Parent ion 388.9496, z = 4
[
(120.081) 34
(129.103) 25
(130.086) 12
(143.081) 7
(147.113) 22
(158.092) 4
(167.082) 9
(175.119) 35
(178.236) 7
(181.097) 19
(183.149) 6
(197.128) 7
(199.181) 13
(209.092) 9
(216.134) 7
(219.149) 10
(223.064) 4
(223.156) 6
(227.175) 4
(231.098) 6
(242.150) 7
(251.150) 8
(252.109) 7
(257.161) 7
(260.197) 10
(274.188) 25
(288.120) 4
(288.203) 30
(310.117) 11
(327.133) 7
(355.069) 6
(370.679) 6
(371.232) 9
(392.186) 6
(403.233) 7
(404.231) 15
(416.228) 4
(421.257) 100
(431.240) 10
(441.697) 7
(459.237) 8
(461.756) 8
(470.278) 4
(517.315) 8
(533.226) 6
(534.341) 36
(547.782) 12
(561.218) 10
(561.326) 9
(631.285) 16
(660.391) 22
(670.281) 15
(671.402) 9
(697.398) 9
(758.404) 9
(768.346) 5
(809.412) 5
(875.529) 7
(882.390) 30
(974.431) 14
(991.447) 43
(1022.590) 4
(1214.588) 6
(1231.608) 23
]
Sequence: [-17.0265]-QPLHGDHNHLFVR (confidence 0.99)
Elemental formula: C70H101N23O18
Theoretical neutral mass: 1551.7695 Da
Explained intensity: 54%
Measured neutral mass: 1551.769 Da
Annotation:
[
(120.081) 34 <imm F>
(129.103) 25 <?>
(130.086) 12 <?>
(143.081) 7 <?>
(147.113) 22 <?>
(158.092) 4 <y1-NH3>
(167.082) 9 <?>
(175.119) 35 <y1>
(178.236) 7 <?>
(181.097) 19 <a2>
(183.149) 6 <?>
(197.128) 7 <?>
(199.181) 13 <?>
(209.092) 9 <b2>
(216.134) 7 <?>
(219.149) 10 <?>
(223.064) 4 <?>
(223.156) 6 <int. LH-CO>
(227.175) 4 <?>
(231.098) 6 <?>
(242.150) 7 <?>
(251.150) 8 <int. LH>
(252.109) 7 <int. HN>
(257.161) 7 <y2-NH3>
(260.197) 10 <?>
(274.188) 25 <y2>
(288.120) 4 <?>
(288.203) 30 <?>
(310.117) 11 <int. HGD>
(327.133) 7 <?>
(355.069) 6 <?>
(370.679) 6 <?>
(371.232) 9 <?>
(392.186) 6 <?>
(403.233) 7 <?>
(404.231) 15 <y3-NH3>
(416.228) 4 <?>
(421.257) 100 <y3>
(431.240) 10 <a4>
(441.697) 7 <b8++>
(459.237) 8 <b4>
(461.756) 8 <y7++>
(470.278) 4 <?>
(517.315) 8 <y4-NH3>
(533.226) 6 <?>
(534.341) 36 <y4>
(547.782) 12 <y9++>
(561.218) 10 <?>
(561.326) 9 <?>
(631.285) 16 <b6>
(660.391) 22 <?>
(670.281) 15 <?>
(671.402) 9 <y5>
(697.398) 9 <?>
(758.404) 9 <?>
(768.346) 5 <b7>
(809.412) 5 <?>
(875.529) 7 <?>
(882.390) 30 <b8>
(974.431) 14 <?>
(991.447) 43 <?>
(1022.590) 4 <?>
(1214.588) 6 <y10-NH3>
(1231.608) 23 <y10>
]

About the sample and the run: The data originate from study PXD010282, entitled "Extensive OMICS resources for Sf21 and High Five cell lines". Organisms in this study: Spodoptera frugiperda and Trichoplusia ni. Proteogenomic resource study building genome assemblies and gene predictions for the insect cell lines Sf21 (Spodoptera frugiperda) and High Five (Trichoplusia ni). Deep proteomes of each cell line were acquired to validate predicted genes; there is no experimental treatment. The protease used was trypsin. Note that fragments of known charge are reported as if singly charged.